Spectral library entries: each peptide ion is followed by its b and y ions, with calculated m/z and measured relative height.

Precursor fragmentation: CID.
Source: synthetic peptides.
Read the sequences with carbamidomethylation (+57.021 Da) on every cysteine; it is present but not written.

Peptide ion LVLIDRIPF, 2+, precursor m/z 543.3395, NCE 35
213.160 180 b2
263.139 659 y2
326.244 120 b3
376.223 30 y3
412.274 90 b7^2
437.263 210 y7^2
439.328 90 b4
460.800 120 b8^2
486.797 120 y8^2
532.324 40 y4
554.355 20 b5
647.351 250 y5
710.456 20 b6
760.435 270 y6
823.540 999 b7
873.519 390 y7
972.588 20 y8

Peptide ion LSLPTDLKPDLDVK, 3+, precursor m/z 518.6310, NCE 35
201.123 50 b2
246.181 80 y2
314.207 20 b3
464.279 130 y8^2
474.292 20 y4
572.316 20 y10^2
620.843 999 y11^2
627.335 30 b6
654.856 100 b12^2
677.385 420 y12^2
686.372 40 y6
720.901 350 y13^2

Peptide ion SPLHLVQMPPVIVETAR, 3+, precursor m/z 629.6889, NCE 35
347.204 20 y3
442.764 20 y8^2
453.747 40 b8^2
476.246 50 y4
491.290 999 y9^2
502.273 140 b9^2
550.800 10 b10^2
556.810 40 y10^2
575.315 90 y5
600.334 170 b11^2
620.840 30 y11^2
647.388 20 b6
656.876 60 b12^2
688.399 100 y6
706.410 70 b13^2
770.931 30 b14^2
775.446 50 b7
787.467 20 y7
821.455 20 b15^2
884.520 140 y8
906.487 340 b8
981.573 80 y9

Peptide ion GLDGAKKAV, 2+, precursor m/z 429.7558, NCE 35
171.113 444 b2
189.123 155 y2
258.679 11 y5^2
271.650 11 b6^2
286.140 300 b3
287.190 511 y6^2
317.218 166 y3
335.698 111 b7^2
343.161 44 b4
344.703 999 y7^2
371.216 544 b8^2
401.245 155 y8^2
414.198 178 b5
445.313 178 y4
516.350 111 y5
542.293 44 b6
573.372 655 y6
670.388 544 b7
688.399 855 y7
741.425 178 b8

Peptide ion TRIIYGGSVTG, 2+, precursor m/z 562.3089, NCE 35
177.087 100 y2
258.156 20 b2
276.155 30 y3
371.240 10 b3
420.209 10 y5
424.735 20 b8^2
474.269 120 b9^2
477.230 90 y6
484.324 220 b4
524.793 999 b10^2
640.294 160 y7
647.388 140 b5
704.409 30 b6
753.378 10 y8
761.430 40 b7
848.462 90 b8
866.462 30 y9
947.531 569 b9

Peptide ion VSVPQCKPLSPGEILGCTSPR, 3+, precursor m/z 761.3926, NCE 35
272.172 50 y2
286.176 10 b3
339.155 20 y6^2
359.204 90 y3
383.229 20 b4
395.697 20 y7^2
452.239 30 y8^2
460.251 80 y4
505.279 10 b9^2
511.287 30 b5
516.761 20 y9^2
548.795 40 b10^2
593.798 350 y11^2
597.321 50 b11^2
620.282 170 y5
625.832 20 b12^2
637.314 110 y12^2
671.318 50 b6
677.304 999 y6
690.353 160 b13^2
693.856 30 y13^2
742.382 90 y14^2
746.895 430 b14^2
790.388 519 y7
799.413 40 b7
803.437 320 b15^2
806.430 50 y15^2
831.948 90 b16^2
886.445 50 y16^2
903.472 120 y8
911.963 40 b17^2
950.474 20 y17^2
962.487 100 b18^2
999.001 849 y18^2
1006.003 130 b19^2
1009.550 70 b9
1032.514 20 y9
1048.535 40 y19^2
1054.529 10 b20^2
1089.536 40 y10
1092.051 20 y20^2
1096.582 270 b10
1186.589 80 y11
1273.620 20 y12
1379.699 20 b13

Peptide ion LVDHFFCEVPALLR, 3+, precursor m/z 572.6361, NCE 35
175.119 150 y1
201.147 20 y3^2
213.160 60 b2
233.126 20 b4^2
285.192 999 y5^2
288.203 60 y2
328.187 20 b3
334.726 70 y6^2
380.195 20 b6^2
399.248 30 y7^2
401.287 170 y3
460.210 150 b7^2
465.246 40 b4
472.324 250 y4
479.263 120 y8^2
524.732 739 b8^2
552.797 629 y9^2
569.377 260 y5
612.314 40 b5
622.792 90 b10^2
626.331 40 y10^2
658.311 70 b11^2
668.445 100 y6
694.861 30 y11^2
714.853 60 b12^2
752.374 120 y12^2
759.382 170 b6
771.395 40 b13^2
797.488 80 y7
801.909 40 y13^2
919.413 50 b7
957.519 20 y8
1048.456 480 b8
1147.524 360 b9

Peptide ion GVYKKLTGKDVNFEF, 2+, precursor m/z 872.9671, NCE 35
442.197 20 y3
448.255 20 b4
576.350 40 b5
595.351 20 b11^2
652.372 60 b12^2
655.309 20 y5
689.434 110 b6
713.390 40 y12^2
725.906 390 b13^2
790.482 999 b7
794.922 70 y13^2
847.504 30 b8
898.430 20 y7
955.452 120 y8
975.599 90 b9
1056.500 130 y9
1090.625 80 b10
1169.584 130 y10
1189.694 120 b11
1297.679 100 y11
1303.737 50 b12
1450.805 10 b13

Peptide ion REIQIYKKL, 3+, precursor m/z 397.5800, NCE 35
130.602 24 y2^2
132.102 73 y1
260.197 244 y2
264.150 195 b4^2
276.181 171 y4^2
286.151 414 b2
320.692 24 b5^2
332.723 219 y5^2
388.292 658 y3
399.235 49 b3
453.295 146 y7^2
466.272 24 b7^2
517.816 49 y8^2
527.294 975 b4
530.319 999 b8^2
551.355 877 y4
640.378 268 b5
664.439 390 y5
803.441 146 b6
931.536 146 b7

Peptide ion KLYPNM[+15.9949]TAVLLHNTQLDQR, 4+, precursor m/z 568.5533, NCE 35
175.119 10 y1
242.186 20 b2
266.148 20 y4^2
303.178 250 y2
375.532 20 y9^3
380.701 10 y6^2
382.194 120 b6^2
405.250 150 b3
413.226 40 y10^3
418.204 90 y3
432.718 100 b7^2
437.723 40 y7^2
446.249 130 y11^3
466.592 30 b12^3
468.236 270 b8^2
469.928 40 y12^3
502.302 20 b4
503.611 20 y13^3
504.606 60 b13^3
506.252 60 y8^2
517.771 120 b9^2
531.289 170 y4
538.289 80 b14^3
552.623 80 y14^3
562.794 30 y9^2
574.313 30 b10^2
580.975 70 b15^3
590.637 10 y15^3
619.336 310 y10^2
622.988 180 y16^3
630.855 40 b11^2
657.012 20 b17^3
659.347 50 y5
668.870 999 y11^2
677.342 80 y17^3
699.384 30 b12^2
699.698 50 b18^3
704.389 220 y12^2
715.037 60 y18^3
754.913 250 y13^2
756.406 70 b13^2
760.395 40 y6
763.381 30 b6
806.929 60 b14^2
828.430 10 y14^2
864.428 30 b7
870.959 100 b15^2
874.438 30 y7
927.501 10 b16^2
935.466 40 b8
1034.534 20 b9

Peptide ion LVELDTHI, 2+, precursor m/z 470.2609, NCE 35
213.160 340 b2
269.161 10 y2
342.202 100 b3
364.185 20 y6^2
370.208 70 y3
404.714 70 b7^2
413.719 40 y7^2
455.286 70 b4
485.235 110 y4
570.313 40 b5
598.320 190 y5
727.362 999 y6
808.420 20 b7
826.430 30 y7